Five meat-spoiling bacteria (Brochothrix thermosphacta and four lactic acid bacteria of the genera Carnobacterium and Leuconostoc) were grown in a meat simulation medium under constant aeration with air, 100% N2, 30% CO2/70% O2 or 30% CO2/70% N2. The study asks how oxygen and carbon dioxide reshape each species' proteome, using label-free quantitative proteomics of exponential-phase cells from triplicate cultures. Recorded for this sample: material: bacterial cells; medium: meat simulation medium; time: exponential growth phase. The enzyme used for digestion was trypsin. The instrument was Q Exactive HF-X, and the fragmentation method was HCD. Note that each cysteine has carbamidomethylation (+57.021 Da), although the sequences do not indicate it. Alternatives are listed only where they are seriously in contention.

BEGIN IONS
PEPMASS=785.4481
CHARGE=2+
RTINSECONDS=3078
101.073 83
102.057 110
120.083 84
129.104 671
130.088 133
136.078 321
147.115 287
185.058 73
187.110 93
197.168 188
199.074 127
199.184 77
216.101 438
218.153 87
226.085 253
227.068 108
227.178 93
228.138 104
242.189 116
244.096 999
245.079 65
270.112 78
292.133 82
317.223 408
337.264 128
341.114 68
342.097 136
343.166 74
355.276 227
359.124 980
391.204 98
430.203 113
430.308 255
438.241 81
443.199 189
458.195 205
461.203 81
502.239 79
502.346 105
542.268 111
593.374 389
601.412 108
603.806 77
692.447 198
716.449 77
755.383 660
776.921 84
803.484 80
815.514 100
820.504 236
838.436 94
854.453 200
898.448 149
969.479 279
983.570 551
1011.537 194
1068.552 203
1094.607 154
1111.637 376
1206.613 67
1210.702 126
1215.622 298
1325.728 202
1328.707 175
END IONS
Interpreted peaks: 120.08 -> imm F, 129.10 -> y1-H2O, 130.09 -> y1-NH3, 136.08 -> imm Y, 147.12 -> y1, 218.15 -> y2, 242.19 -> b2, 292.13 -> internal GYA, 337.26 -> b3-H2O, 355.28 -> b3, 438.24 -> y4, 502.35 -> b4, 601.41 -> b5, 716.45 -> b6, 755.38 -> y7, 815.51 -> b7, 854.45 -> y8, 969.48 -> y9, 1068.55 -> y10, 1215.62 -> y11, 1328.71 -> y12
Candidates, best first:
- KLIFVDVPGYGYAK (confidence 0.99)
PTMs: none; Chemical formula: C77H116N16O19; Monoisotopic mass: 1568.8603 Da; Mass error: +13.6 ppm; Matched intensity: 34%; Bond coverage: 9 of 13; Source protein: Probable GTP-binding protein EngB (engB, A0A1D2KQB9); Position in protein: 70-83; Protein's organism: Brochothrix thermosphacta; Measured neutral mass: 1568.882 Da; Residues the ladder does not order: K1-L2, P8-Y10, G11-Y12
Apparently also in the isolation window: NEDVQYQVYIGLK (2+, m/z 784.91): 244.10 -> b2, 317.22 -> y3, 359.12 -> b3, 430.31 -> y4, 458.20 -> b4, 593.37 -> y5, 692.45 -> y6, 820.50 -> y7, 983.57 -> y8, 1111.64 -> y9, 1210.70 -> y10, 1325.73 -> y11